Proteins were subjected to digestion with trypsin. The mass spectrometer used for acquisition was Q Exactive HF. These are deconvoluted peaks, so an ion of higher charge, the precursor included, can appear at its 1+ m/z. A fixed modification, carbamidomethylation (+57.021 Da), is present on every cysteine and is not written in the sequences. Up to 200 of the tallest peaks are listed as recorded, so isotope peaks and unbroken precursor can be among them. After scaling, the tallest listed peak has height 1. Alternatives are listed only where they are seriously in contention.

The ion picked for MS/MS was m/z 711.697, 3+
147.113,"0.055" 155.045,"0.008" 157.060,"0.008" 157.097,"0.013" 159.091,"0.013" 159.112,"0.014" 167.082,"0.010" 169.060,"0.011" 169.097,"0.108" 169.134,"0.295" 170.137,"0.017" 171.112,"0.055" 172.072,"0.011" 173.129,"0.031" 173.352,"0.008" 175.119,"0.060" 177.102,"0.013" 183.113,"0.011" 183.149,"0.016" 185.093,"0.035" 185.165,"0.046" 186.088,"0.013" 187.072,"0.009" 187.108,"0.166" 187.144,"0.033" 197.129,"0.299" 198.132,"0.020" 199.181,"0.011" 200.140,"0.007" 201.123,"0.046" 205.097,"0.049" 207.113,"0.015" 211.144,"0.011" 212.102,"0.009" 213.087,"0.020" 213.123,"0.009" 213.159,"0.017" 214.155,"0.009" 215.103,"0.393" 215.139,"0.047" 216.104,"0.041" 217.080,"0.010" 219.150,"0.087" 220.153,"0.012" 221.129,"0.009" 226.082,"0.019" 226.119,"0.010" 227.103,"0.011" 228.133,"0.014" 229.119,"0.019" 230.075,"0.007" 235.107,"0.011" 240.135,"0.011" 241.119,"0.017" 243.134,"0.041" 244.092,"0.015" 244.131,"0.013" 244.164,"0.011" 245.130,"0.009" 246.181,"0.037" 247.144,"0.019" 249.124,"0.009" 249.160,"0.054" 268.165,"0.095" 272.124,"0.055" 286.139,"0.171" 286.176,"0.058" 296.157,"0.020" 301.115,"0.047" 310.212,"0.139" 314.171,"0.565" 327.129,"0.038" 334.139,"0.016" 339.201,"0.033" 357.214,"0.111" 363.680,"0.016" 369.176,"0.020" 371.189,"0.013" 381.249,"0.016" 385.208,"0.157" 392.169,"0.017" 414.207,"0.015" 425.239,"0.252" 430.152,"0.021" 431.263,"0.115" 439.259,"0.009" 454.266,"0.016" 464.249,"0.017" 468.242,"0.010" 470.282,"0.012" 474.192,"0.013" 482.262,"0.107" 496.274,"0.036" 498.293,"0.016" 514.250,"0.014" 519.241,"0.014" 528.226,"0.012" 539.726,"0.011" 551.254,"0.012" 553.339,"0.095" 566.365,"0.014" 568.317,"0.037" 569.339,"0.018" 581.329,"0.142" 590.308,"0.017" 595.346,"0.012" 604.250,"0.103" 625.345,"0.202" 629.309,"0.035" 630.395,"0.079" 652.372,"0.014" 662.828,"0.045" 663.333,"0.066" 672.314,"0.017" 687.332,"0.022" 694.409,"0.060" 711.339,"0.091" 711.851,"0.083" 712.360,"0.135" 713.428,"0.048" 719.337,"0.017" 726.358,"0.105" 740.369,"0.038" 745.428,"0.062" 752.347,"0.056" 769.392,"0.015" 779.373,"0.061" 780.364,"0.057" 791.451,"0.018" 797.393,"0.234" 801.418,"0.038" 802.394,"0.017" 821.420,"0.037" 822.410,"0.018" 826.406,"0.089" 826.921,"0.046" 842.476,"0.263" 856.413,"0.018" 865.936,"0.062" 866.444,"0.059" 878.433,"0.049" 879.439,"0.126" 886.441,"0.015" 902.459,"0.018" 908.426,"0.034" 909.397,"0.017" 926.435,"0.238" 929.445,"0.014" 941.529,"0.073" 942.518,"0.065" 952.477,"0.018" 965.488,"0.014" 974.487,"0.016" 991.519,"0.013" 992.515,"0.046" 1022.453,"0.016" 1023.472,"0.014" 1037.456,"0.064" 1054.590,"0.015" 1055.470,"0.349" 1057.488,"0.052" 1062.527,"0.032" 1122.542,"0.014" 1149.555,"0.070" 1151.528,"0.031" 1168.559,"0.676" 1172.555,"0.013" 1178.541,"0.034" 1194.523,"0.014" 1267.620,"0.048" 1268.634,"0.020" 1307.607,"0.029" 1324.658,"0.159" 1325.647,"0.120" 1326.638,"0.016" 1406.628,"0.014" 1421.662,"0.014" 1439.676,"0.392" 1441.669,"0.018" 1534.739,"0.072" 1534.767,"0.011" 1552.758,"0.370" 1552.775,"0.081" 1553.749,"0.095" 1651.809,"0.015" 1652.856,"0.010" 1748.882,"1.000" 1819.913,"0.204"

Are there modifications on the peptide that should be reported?
No, none.

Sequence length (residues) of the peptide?
21 residues long.

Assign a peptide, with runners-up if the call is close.
VDVAPVLDGVLEEGDGHGQVK, 99%

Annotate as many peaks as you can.
147.113 y1, 246.181 y2, 431.263 y4, 568.317 y5, 625.345 y6, 740.369 y7, 797.393 y8, 926.435 y9, 1055.470 y10, 1168.559 y11, 1267.620 y12, 1324.658 y13, 662.828 y13²⁺, 1439.676 y14, 1552.758 y15, 1651.809 y16, 826.406 y16²⁺, 1748.882 y17, 1819.913 y18, 215.103 b2, 314.171 b3, 385.208 b4, 482.262 b5, 581.329 b6, 694.409 b7, 357.214 y3-NH3, 779.373 y8-H2O, 780.364 y8-NH3, 908.426 y9-H2O, 909.397 y9-NH3, 1037.456 y10-H2O, 519.241 y10-H2O²⁺, 1151.528 y11-NH3, 1307.607 y13-NH3, 1421.662 y14-H2O, 1534.739 y15-H2O, 865.936 y17-H2O²⁺, 296.157 b3-H2O, 464.249 b5-H2O, 187.108 a2, 286.176 a3, 454.266 a5, 157.097 internal GV, 169.060 internal EG-H2O, 169.097 internal AP, 169.134 internal PV-CO, 171.112 internal VA, 185.165 internal VL-CO, 186.088 internal GQ, 187.072 internal EG, 197.129 internal PV, 200.140 internal QV-CO, 201.123 internal LD-CO, 213.159 internal VL, 215.139 internal LE-CO, 228.133 internal QV, 229.119 internal LD, 230.075 internal GDG, 243.134 internal LE, 268.165 internal VAP, 272.124 internal DGV, 286.139 internal DVA, 310.212 internal PVL, 381.249 internal APVL, 425.239 internal PVLD, 170.137 internal PV-CO 13C, 198.132 internal PV 13C, 216.104 b2 13C, 663.333 y13²⁺ 13C, 866.444 y17-H2O²⁺ 13C, 1268.634 y12 13C, 1553.749 y15 13C

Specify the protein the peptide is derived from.
ER membrane protein complex subunit 7 beta-sandwich domain-containing protein (SMACR_02382, A0A8S8ZPH8), residues 102 to 122.

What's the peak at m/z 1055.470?
m/z 1055.470 corresponds to y10, i.e. the last 10 residues (EEGDGHGQVK), charge 1+.

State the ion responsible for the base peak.
At m/z 1748.882: y17, corresponding to the last 17 residues (PVLDGVLEEGDGHGQVK), charge 1+.